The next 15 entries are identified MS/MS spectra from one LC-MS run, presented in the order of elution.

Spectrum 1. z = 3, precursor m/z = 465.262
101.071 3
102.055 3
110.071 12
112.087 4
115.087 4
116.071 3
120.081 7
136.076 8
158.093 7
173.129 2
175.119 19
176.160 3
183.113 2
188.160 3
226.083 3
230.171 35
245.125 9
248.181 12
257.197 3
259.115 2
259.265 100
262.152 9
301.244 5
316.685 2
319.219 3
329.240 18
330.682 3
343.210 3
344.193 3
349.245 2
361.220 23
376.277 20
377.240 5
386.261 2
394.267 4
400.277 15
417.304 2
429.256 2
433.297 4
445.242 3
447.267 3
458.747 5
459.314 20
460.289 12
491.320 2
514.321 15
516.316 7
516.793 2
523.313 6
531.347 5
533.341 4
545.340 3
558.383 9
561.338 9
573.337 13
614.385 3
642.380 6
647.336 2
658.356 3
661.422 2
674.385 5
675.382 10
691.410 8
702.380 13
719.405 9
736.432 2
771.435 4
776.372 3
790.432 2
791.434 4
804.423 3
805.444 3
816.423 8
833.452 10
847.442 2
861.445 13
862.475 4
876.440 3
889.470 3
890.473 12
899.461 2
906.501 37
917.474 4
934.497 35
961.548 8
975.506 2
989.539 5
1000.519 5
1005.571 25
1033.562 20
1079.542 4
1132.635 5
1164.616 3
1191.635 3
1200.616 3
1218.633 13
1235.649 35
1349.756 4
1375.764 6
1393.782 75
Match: [+229.1629]-FRGENTVVSR
Est. probability: 99%
PTMs: a TMT 6/10/11-plex tag on the N-terminus; Backbone bonds with an ion: 9 of 9; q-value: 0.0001; Measured neutral mass: 1392.764 Da
Fragment matches:
  102.055 immonium E
  112.087 immonium R-NH3
  120.081 immonium F
  158.093 y1-NH3
  175.119 y1
  230.171 cleaved tag
  245.125 y2-NH3
  262.152 y2
  343.210 y3-H2O
  344.193 y3-NH3
  349.245 a1
  361.220 y3
  377.240 b1
  458.747 b6-H2O(2+)
  460.289 y4
  516.316 b2-NH3
  533.341 b2
  561.338 y5
  573.337 b3-NH3
  658.356 y6-NH3
  675.382 y6
  691.410 a4
  702.380 b4-NH3
  719.405 b4
  804.423 y7
  816.423 b5-NH3
  833.452 b5
  861.445 y8
  906.501 a6
  917.474 b6-NH3
  934.497 b6
  1000.519 y9-NH3
  1005.571 a7
  1033.562 b7
  1132.635 b8
  1393.782 prec

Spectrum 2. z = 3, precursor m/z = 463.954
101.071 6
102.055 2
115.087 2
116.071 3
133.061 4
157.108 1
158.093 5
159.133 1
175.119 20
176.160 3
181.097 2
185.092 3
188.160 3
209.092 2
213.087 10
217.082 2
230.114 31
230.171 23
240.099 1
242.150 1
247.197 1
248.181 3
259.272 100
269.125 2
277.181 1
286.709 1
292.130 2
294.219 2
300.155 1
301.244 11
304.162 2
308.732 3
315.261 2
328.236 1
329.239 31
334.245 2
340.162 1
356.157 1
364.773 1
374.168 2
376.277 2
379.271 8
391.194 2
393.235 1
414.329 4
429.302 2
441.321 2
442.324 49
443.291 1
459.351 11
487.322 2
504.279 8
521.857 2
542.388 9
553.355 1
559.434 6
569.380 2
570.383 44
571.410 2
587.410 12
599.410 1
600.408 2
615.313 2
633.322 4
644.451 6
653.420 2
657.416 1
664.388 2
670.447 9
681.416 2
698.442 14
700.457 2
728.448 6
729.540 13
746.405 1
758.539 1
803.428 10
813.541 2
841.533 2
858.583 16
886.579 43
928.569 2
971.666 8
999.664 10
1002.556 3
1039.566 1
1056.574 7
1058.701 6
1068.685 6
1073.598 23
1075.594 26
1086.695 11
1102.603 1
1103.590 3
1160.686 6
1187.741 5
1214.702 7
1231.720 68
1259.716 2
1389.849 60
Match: [+229.1629]-K[+229.1629]GIEISER
Est. probability: 99%
PTMs: a TMT 6/10/11-plex tag on the N-terminus and a TMT 6/10/11-plex tag on K1; Backbone bonds with an ion: 7 of 7; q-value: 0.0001; Measured neutral mass: 1388.840 Da
Fragment matches:
  102.055 immonium E
  157.108 y1-H2O
  158.093 y1-NH3
  175.119 y1
  230.171 cleaved tag
  294.219 b1(2+)
  304.162 y2
  374.168 y3-NH3
  379.271 b3(2+)
  391.194 y3
  504.279 y4
  559.434 a1
  615.313 y5-H2O
  633.322 y5
  644.451 b2
  729.540 a3
  746.405 y6
  803.428 y7
  858.583 a4
  886.579 b4
  971.666 a5
  999.664 b5
  1058.701 a6
  1068.685 b6-H2O
  1086.695 b6
  1389.849 prec

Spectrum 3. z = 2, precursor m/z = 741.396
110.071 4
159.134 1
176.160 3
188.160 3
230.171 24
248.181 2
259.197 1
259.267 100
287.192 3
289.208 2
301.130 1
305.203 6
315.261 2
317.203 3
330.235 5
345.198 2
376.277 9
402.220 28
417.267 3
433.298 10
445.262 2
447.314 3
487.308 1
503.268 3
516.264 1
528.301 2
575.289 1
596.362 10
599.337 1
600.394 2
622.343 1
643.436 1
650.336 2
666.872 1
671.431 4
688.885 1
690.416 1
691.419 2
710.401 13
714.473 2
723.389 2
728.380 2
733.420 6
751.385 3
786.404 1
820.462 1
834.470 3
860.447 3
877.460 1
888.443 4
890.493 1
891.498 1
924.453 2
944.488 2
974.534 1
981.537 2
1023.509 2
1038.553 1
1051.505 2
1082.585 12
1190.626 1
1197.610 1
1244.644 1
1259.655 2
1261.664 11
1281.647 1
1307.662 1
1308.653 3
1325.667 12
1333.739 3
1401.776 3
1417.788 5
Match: [+229.1629]-SQM[+15.9949]AEGWAK[+229.1629]
Est. probability: 90%
PTMs: a TMT 6/10/11-plex tag on the N-terminus, oxidation on M3 and a TMT 6/10/11-plex tag on K9; Backbone bonds with an ion: 6 of 8; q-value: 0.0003; Measured neutral mass: 1480.777 Da
Fragment matches:
  230.171 cleaved tag
  289.208 a1
  317.203 b1
  376.277 y1
  417.267 a2
  445.262 b2
  447.314 y2
  528.301 b3-CH4SO
  599.337 b4-CH4SO
  690.416 y4
  728.380 b5-CH4SO
  890.493 y6

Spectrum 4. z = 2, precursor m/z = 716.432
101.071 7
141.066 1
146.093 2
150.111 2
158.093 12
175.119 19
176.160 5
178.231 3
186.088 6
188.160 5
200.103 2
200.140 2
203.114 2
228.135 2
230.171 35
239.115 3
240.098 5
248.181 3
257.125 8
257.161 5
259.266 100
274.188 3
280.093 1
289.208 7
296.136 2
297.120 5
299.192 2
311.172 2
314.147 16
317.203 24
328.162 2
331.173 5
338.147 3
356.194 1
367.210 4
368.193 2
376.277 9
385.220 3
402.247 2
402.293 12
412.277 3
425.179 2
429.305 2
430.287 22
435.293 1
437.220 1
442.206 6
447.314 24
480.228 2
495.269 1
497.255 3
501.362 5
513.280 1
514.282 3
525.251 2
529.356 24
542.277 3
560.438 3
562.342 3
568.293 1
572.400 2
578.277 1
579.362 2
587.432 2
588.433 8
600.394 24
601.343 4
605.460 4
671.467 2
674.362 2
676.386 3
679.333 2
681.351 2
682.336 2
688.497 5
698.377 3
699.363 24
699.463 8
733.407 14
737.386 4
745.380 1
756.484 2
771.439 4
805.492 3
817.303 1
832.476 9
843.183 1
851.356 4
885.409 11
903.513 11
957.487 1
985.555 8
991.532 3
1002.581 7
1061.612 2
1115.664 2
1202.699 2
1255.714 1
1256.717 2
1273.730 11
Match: [+229.1629]-SIVAVGNDAK[+229.1629]
Est. probability: 99%
PTMs: a TMT 6/10/11-plex tag on the N-terminus and a TMT 6/10/11-plex tag on K10; Backbone bonds with an ion: 9 of 9; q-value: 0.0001; Measured neutral mass: 1430.849 Da
Fragment matches:
  228.135 int AVG
  230.171 cleaved tag
  289.208 a1
  317.203 b1
  367.210 y5(2+)
  376.277 y1
  402.293 a2
  412.277 b2-H2O
  429.305 y2-H2O
  430.287 b2
  447.314 y2
  501.362 a3
  529.356 b3
  562.342 y3
  572.400 a4
  600.394 b4
  671.467 a5
  676.386 y4
  699.463 b5
  733.407 y5
  756.484 b6
  832.476 y6
  903.513 y7
  985.555 b8
  1002.581 y8
  1115.664 y9

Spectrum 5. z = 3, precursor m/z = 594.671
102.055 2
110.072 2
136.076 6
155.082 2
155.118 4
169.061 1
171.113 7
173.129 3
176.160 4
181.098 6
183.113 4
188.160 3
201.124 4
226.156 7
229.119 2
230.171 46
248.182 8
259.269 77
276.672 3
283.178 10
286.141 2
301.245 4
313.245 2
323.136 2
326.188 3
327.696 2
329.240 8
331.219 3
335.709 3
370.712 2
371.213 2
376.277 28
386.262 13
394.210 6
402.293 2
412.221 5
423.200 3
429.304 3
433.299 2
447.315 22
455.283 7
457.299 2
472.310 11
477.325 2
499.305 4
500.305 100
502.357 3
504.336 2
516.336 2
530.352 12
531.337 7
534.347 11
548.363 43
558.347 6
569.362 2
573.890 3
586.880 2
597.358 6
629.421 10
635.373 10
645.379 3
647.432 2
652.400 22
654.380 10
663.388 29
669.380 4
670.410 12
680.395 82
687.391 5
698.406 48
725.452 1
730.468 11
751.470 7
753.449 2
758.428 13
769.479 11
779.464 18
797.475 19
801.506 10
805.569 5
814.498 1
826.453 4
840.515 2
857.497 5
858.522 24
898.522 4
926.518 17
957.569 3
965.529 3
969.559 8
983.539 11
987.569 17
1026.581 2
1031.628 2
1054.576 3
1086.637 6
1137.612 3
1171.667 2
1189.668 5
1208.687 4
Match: [+229.1629]-TPASTAVVYEGTK[+229.1629]
Est. probability: 90%
PTMs: a TMT 6/10/11-plex tag on the N-terminus and a TMT 6/10/11-plex tag on K13; Backbone bonds with an ion: 10 of 12; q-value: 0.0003; Measured neutral mass: 1780.991 Da
Fragment matches:
  102.055 immonium E
  136.076 immonium Y
  230.171 cleaved tag
  331.219 b1
  376.277 y1
  477.325 y2
  499.305 b3
  516.336 y3-H2O
  534.347 y3
  645.379 y4-H2O
  663.388 y4
  669.380 b5-H2O
  687.391 b5
  758.428 b6
  826.453 y5
  857.497 b7

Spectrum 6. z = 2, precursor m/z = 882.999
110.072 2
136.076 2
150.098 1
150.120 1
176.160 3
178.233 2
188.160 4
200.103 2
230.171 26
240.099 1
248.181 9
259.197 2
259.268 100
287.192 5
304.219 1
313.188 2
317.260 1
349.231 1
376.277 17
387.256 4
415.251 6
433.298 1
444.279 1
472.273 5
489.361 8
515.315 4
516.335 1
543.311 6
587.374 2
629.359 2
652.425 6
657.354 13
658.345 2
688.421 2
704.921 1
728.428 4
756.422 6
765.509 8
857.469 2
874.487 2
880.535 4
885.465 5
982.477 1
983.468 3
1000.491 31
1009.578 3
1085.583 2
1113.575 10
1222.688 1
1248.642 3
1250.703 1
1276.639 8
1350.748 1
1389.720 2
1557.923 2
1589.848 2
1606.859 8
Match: [+229.1629]-GQGANVEDLYIK[+229.1629]
Est. probability: 99%
PTMs: a TMT 6/10/11-plex tag on the N-terminus and a TMT 6/10/11-plex tag on K12; Backbone bonds with an ion: 11 of 11; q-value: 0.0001; Measured neutral mass: 1763.983 Da
Fragment matches:
  136.076 immonium Y
  230.171 cleaved tag
  259.197 a1
  287.192 b1
  376.277 y1
  387.256 a2
  415.251 b2
  444.279 a3
  472.273 b3
  489.361 y2
  515.315 a4
  543.311 b4
  629.359 a5
  652.425 y3
  657.354 b5
  728.428 a6
  756.422 b6
  765.509 y4
  857.469 a7
  874.487 prec-NH3(2+)
  880.535 y5
  885.465 b7
  982.477 b8-H2O
  983.468 b8-NH3
  1000.491 b8
  1009.578 y6
  1085.583 a9
  1113.575 b9
  1222.688 y8
  1248.642 a10
  1276.639 b10
  1350.748 y10
  1389.720 b11

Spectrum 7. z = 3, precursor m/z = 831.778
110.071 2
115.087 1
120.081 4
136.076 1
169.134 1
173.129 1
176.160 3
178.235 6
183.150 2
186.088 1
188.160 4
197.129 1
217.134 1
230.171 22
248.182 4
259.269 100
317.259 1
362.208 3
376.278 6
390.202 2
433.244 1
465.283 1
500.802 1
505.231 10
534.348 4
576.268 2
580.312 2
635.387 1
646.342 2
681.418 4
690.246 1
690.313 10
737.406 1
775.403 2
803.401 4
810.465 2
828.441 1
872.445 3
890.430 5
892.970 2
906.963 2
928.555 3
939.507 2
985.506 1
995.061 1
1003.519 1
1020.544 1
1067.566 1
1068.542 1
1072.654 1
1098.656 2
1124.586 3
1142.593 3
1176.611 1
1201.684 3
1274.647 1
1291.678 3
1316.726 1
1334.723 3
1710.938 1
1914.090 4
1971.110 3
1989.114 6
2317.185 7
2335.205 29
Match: [+229.1629]-C[+57.0215]DANISLRPIGQEEFGTK[+229.1629]
Est. probability: 99%
PTMs: a TMT 6/10/11-plex tag on the N-terminus, carbamidomethylation on C1 and a TMT 6/10/11-plex tag on K18; Backbone bonds with an ion: 15 of 17; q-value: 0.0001; Measured neutral mass: 2492.312 Da
Fragment matches:
  120.081 immonium F
  230.171 cleaved tag
  362.208 a1
  376.278 y1
  390.202 b1
  505.231 b2
  534.348 y3
  576.268 b3
  580.312 b8(2+)
  681.418 y4
  690.313 b4
  737.406 y11-NH3(2+)
  775.403 a5
  803.401 b5
  810.465 y5
  890.430 b6
  906.963 b14(2+)
  939.507 y6
  985.506 b7-H2O
  995.061 y16(2+)
  1003.519 b7
  1067.566 y7
  1124.586 y8
  1142.593 b8-NH3
  1316.726 y10-H2O
  1334.723 y10
  1971.110 y16-H2O
  1989.114 y16

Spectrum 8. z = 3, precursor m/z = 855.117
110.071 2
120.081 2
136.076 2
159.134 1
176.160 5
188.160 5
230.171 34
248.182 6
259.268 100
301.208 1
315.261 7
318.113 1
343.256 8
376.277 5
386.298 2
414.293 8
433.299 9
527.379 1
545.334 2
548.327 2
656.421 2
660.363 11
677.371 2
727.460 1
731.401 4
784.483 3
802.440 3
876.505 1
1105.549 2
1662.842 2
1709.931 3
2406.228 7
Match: [+229.1629]-LAMDAASSEFYNK[+229.1629]EDGK[+229.1629]
Est. probability: 99%
PTMs: a TMT 6/10/11-plex tag on the N-terminus, a TMT 6/10/11-plex tag on K13 and a TMT 6/10/11-plex tag on K17; Backbone bonds with an ion: 11 of 16; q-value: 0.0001; Measured neutral mass: 2562.329 Da
Fragment matches:
  120.081 immonium F
  136.076 immonium Y
  230.171 cleaved tag
  315.261 a1
  318.113 int AMD
  343.256 b1
  376.277 y1
  386.298 a2
  414.293 b2
  433.299 y2
  545.334 b3
  548.327 y3
  660.363 b4
  677.371 y4
  731.401 b5
  802.440 b6
  1105.549 b9

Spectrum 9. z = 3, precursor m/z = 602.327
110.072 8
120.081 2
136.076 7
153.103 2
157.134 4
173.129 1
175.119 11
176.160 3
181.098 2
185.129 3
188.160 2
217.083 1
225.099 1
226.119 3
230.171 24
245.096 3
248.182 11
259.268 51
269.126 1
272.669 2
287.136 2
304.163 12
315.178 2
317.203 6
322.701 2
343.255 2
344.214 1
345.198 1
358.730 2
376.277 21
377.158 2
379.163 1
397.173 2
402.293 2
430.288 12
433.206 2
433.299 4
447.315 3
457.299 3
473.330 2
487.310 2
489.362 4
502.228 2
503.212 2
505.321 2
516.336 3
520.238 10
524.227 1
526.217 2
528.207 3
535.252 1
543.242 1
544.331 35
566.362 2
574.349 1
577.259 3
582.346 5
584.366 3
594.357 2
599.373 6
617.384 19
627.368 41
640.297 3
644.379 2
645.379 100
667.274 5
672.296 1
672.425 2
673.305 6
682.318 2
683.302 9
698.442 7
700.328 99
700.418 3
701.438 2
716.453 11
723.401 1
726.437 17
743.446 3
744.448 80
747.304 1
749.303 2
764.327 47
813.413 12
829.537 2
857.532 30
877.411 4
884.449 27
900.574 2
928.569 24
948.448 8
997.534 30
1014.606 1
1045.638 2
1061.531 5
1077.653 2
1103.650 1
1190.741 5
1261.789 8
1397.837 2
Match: [+229.1629]-SLNTVLALPM[+15.9949]SEER
Est. probability: 99%
PTMs: a TMT 6/10/11-plex tag on the N-terminus and oxidation on M10; Backbone bonds with an ion: 13 of 13; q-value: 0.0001; Measured neutral mass: 1803.959 Da
Fragment matches:
  157.134 int LA-CO
  175.119 y1
  185.129 int LA
  217.083 int SE
  230.171 cleaved tag
  245.096 int PM[+15.9949]
  287.136 y2-NH3
  304.163 y2
  317.203 b1
  402.293 a2
  430.288 b2
  433.206 y3
  502.228 y4-H2O
  503.212 y4-NH3
  516.336 a3
  520.238 y4
  544.331 b3
  617.384 a4
  627.368 b4-H2O
  645.379 b4
  667.274 y5
  700.328 y6-CH4SO
  716.453 a5
  726.437 b5-H2O
  744.448 b5
  747.304 y6-NH3
  764.327 y6
  813.413 y7-CH4SO
  829.537 a6
  857.532 b6
  877.411 y7
  884.449 y8-CH4SO
  900.574 a7
  928.569 b7
  948.448 y8
  997.534 y9-CH4SO
  1061.531 y9

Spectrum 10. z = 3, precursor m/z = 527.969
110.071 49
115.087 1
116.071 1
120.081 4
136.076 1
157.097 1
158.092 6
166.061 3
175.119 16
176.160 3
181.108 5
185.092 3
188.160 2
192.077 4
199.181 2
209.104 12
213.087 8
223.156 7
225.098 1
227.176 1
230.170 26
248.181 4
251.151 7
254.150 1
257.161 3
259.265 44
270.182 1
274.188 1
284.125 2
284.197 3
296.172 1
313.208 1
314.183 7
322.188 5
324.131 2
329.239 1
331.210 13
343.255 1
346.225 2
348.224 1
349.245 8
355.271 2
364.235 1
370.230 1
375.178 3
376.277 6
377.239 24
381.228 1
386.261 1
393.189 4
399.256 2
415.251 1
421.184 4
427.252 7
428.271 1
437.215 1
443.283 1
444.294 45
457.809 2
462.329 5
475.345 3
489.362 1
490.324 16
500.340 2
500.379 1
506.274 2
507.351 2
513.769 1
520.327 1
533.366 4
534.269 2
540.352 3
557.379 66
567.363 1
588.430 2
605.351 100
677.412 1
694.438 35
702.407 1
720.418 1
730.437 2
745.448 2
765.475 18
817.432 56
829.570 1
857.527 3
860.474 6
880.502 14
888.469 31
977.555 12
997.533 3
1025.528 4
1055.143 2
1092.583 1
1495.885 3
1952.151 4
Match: [+229.1629]-FIDPDAHLLGVR
Est. probability: 99%
PTMs: a TMT 6/10/11-plex tag on the N-terminus; Backbone bonds with an ion: 11 of 11; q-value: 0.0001; Measured neutral mass: 1580.885 Da
Fragment matches:
  110.071 immonium H
  120.081 immonium F
  157.097 int GV
  158.092 y1-NH3
  175.119 y1
  181.108 int AH-CO
  185.092 int DP-CO
  199.181 int LL-CO
  209.104 int AH
  213.087 int DP
  223.156 int HL-CO
  227.176 int LL
  230.170 cleaved tag
  251.151 int HL
  257.161 y2-NH3
  270.182 int LGV
  274.188 y2
  284.125 int PDA
  284.197 int LLG
  314.183 y3-NH3
  322.188 int AHL
  324.131 int DAH
  331.210 y3
  349.245 a1
  364.235 int HLL
  377.239 b1
  421.184 int PDAH
  437.215 int DAHL
  444.294 y4
  462.329 a2
  490.324 b2
  534.269 int PDAHL
  540.352 y5-NH3
  557.379 y5
  605.351 b3
  677.412 y6-NH3
  694.438 y6
  702.407 b4
  765.475 y7
  817.432 b5
  860.474 a6
  880.502 y8
  888.469 b6
  977.555 y9
  997.533 a7
  1025.528 b7
  1092.583 y10

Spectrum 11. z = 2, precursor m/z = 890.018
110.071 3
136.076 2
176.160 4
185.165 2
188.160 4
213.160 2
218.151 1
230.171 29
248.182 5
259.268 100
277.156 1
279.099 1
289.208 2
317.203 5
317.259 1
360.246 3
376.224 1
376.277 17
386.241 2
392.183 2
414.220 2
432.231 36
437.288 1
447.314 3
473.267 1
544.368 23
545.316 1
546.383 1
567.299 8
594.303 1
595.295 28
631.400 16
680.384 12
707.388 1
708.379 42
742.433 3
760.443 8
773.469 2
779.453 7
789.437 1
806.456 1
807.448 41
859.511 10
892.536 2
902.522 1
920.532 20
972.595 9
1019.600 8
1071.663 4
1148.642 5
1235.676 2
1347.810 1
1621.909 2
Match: [+229.1629]-SDYLVIVESPAK[+229.1629]
Est. probability: 99%
PTMs: a TMT 6/10/11-plex tag on the N-terminus and a TMT 6/10/11-plex tag on K12; Backbone bonds with an ion: 11 of 11; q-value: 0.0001; Measured neutral mass: 1778.021 Da
Fragment matches:
  136.076 immonium Y
  185.165 int LV-CO
  213.160 int LV
  230.171 cleaved tag
  277.156 int YL
  279.099 int DY
  289.208 a1
  317.203 b1
  376.224 int YLV
  376.277 y1
  392.183 int DYL
  414.220 b2-H2O
  432.231 b2
  447.314 y2
  544.368 y3
  567.299 a3
  595.295 b3
  631.400 y4
  680.384 a4
  708.379 b4
  742.433 y5-H2O
  760.443 y5
  779.453 a5
  789.437 b5-H2O
  807.448 b5
  859.511 y6
  892.536 a6
  902.522 b6-H2O
  920.532 b6
  972.595 y7
  1019.600 b7
  1071.663 y8
  1148.642 b8
  1235.676 b9
  1347.810 y10

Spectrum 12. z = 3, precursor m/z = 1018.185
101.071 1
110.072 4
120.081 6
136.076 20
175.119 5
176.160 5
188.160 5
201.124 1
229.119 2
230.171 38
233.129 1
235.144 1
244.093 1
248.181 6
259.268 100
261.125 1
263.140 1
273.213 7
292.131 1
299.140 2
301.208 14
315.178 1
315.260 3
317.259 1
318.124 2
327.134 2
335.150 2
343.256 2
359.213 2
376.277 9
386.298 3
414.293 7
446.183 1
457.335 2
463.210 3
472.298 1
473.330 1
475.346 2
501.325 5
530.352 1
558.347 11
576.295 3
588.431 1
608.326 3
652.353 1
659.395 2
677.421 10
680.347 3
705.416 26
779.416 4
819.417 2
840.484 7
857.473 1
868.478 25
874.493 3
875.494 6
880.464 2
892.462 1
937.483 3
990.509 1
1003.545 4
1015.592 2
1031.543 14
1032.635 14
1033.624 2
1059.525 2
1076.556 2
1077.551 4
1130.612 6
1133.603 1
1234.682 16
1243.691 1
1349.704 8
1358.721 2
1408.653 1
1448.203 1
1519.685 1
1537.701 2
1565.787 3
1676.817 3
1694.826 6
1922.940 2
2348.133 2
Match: [+229.1629]-ALSGFYYVLDESEDSDK[+229.1629]VIQC[+57.0215]R
Est. probability: 99%
PTMs: a TMT 6/10/11-plex tag on the N-terminus, a TMT 6/10/11-plex tag on K17 and carbamidomethylation on C21; Backbone bonds with an ion: 17 of 21; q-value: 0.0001; Measured neutral mass: 3051.533 Da
Fragment matches:
  101.071 immonium Q
  120.081 immonium F
  136.076 immonium Y
  175.119 y1
  201.124 int LS
  229.119 int LD
  230.171 cleaved tag
  235.144 int YV-CO
  263.140 int YV
  273.213 a1
  292.131 int SGF
  299.140 int YY-CO
  301.208 b1
  318.124 y2-NH3
  327.134 int YY
  335.150 y2
  386.298 a2
  414.293 b2
  446.183 y3-NH3
  457.335 int K[+229.1629]V
  463.210 y3
  473.330 a3
  501.325 b3
  530.352 a4
  558.347 b4
  576.295 y4
  659.395 int SDK[+229.1629]V
  677.421 a5
  705.416 b5
  840.484 a6
  868.478 b6
  1003.545 a7
  1015.592 y6-NH3
  1031.543 b7
  1130.612 b8
  1234.682 y8
  1243.691 b9
  1349.704 y9
  1358.721 b10
  1565.787 y11
  1676.817 y12-H2O
  1694.826 y12
  1922.940 y14
  2348.133 y17

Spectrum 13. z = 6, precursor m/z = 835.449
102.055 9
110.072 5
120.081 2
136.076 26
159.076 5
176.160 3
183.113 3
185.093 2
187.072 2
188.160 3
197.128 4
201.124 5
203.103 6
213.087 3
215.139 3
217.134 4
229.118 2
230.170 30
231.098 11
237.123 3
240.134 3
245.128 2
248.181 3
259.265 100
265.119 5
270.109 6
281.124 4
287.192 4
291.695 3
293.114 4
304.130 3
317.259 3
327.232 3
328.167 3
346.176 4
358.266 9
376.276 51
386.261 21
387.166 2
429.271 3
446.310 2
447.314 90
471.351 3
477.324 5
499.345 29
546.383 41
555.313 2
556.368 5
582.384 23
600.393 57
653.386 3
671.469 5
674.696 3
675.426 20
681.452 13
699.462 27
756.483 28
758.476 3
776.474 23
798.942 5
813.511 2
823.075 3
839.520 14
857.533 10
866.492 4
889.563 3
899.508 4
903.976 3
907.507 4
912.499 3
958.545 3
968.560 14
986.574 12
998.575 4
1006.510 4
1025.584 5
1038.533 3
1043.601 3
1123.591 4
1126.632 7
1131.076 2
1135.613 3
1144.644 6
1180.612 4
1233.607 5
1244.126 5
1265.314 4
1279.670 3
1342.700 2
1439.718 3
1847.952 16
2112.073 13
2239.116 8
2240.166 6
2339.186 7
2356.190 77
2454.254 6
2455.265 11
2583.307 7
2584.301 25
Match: [+229.1629]-GVLTVGTEGTYEPFTYHDK[+229.1629]DTDK[+229.1629]LTGYDVEVITEVAK[+229.1629]
Est. probability: 90%
PTMs: a TMT 6/10/11-plex tag on the N-terminus, a TMT 6/10/11-plex tag on K19, a TMT 6/10/11-plex tag on K23 and a TMT 6/10/11-plex tag on K37; Backbone bonds with an ion: 16 of 36; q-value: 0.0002; Measured neutral mass: 5006.650 Da
Fragment matches:
  102.055 immonium E
  110.072 immonium H
  120.081 immonium F
  136.076 immonium Y
  159.076 int GT
  183.113 int TV-H2O
  187.072 int EG
  197.128 int LT-H2O
  201.124 int TV
  203.103 int TE-CO
  213.087 int TE-H2O
  215.139 int LT
  217.134 int PF-CO
  229.118 int VE
  230.170 cleaved tag
  231.098 int TE
  237.123 int TY-CO
  245.128 int PF
  265.119 int TY
  287.192 b1
  293.114 int YE
  328.167 int PFT-H2O
  346.176 int PFT
  358.266 a2
  376.276 y1
  386.261 b2
  447.314 y2
  471.351 a3
  499.345 b3
  546.383 y3
  582.384 b4-H2O
  600.393 b4
  671.469 a5
  675.426 y4
  681.452 b5-H2O
  699.462 b5
  756.483 b6
  776.474 y5
  839.520 b7-H2O
  857.533 b7
  889.563 y6
  968.560 b8-H2O
  986.574 b8
  1025.584 b9-H2O
  1043.601 b9
  1126.632 b10-H2O
  1144.644 b10

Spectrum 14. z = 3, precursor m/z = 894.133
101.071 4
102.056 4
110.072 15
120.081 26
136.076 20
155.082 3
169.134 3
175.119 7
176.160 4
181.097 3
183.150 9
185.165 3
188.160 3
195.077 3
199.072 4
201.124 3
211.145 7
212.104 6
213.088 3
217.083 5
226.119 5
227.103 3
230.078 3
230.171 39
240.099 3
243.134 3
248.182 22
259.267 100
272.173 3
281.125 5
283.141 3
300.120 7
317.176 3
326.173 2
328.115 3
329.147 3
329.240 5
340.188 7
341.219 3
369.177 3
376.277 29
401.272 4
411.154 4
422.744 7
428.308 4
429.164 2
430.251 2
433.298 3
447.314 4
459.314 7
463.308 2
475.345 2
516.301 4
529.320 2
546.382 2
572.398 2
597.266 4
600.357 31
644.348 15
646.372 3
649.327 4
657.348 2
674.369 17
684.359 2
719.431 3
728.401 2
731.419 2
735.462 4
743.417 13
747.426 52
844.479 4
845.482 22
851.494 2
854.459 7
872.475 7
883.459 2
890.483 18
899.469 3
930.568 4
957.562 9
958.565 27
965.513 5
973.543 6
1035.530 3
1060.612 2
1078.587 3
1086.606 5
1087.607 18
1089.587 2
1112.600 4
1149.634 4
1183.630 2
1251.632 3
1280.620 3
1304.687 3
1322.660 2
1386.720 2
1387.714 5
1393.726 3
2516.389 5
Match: [+229.1629]-EAVDVFPNSVAAYDFLEVNVPR
Est. probability: 99%
PTMs: a TMT 6/10/11-plex tag on the N-terminus; Backbone bonds with an ion: 11 of 21; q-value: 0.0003; Measured neutral mass: 2679.377 Da
Fragment matches:
  102.056 immonium E
  120.081 immonium F
  136.076 immonium Y
  175.119 y1
  230.171 cleaved tag
  272.173 y2
  430.251 b2
  529.320 b3
  644.348 b4
  743.417 b5
  872.475 b6-H2O
  890.483 b6
  973.543 y8
  1251.632 y10
  1322.660 y11
  1393.726 y12

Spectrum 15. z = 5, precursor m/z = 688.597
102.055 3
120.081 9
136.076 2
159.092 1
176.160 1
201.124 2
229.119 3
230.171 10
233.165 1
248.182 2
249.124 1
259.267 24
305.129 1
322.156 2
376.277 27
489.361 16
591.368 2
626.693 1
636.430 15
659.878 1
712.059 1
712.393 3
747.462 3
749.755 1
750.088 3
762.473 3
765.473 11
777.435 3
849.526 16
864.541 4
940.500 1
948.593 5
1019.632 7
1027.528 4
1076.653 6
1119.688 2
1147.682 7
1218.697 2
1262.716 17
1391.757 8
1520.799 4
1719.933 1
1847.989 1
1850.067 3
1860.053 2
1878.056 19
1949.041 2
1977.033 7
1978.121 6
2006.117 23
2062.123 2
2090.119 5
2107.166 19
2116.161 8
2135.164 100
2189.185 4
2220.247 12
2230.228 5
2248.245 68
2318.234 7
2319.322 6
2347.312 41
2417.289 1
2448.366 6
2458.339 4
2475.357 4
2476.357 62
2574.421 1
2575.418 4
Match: [+229.1629]-FK[+229.1629]DVAGADEEK[+229.1629]QELVEVVEFLK[+229.1629]
Est. probability: 99%
PTMs: a TMT 6/10/11-plex tag on the N-terminus, a TMT 6/10/11-plex tag on K2, a TMT 6/10/11-plex tag on K11 and a TMT 6/10/11-plex tag on K22; Backbone bonds with an ion: 19 of 21; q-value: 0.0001; Measured neutral mass: 3437.949 Da
Fragment matches:
  102.055 immonium E
  120.081 immonium F
  201.124 int VE-CO
  229.119 int VE
  230.171 cleaved tag
  376.277 y1
  489.361 y2
  626.693 b11(3+)
  636.430 y3
  712.393 b13(3+)
  747.462 y4-H2O
  750.088 b14(3+)
  765.473 y4
  849.526 b3
  864.541 y5
  948.593 b4
  1019.632 b5
  1076.653 b6
  1119.688 a7
  1147.682 b7
  1262.716 b8
  1391.757 b9
  1520.799 b10
  1850.067 a11
  1860.053 b11-H2O
  1878.056 b11
  1978.121 a12
  2006.117 b12
  2107.166 a13
  2135.164 b13
  2220.247 a14
  2230.228 b14-H2O
  2248.245 b14
  2319.322 a15
  2347.312 b15
  2448.366 a16
  2458.339 b16-H2O
  2476.357 b16
  2575.418 b17

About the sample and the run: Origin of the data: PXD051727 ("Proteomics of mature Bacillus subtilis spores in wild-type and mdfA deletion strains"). The sample was sourced from Bacillus subtilis PY79. The digesting enzyme was trypsin. The instrument was Orbitrap Fusion.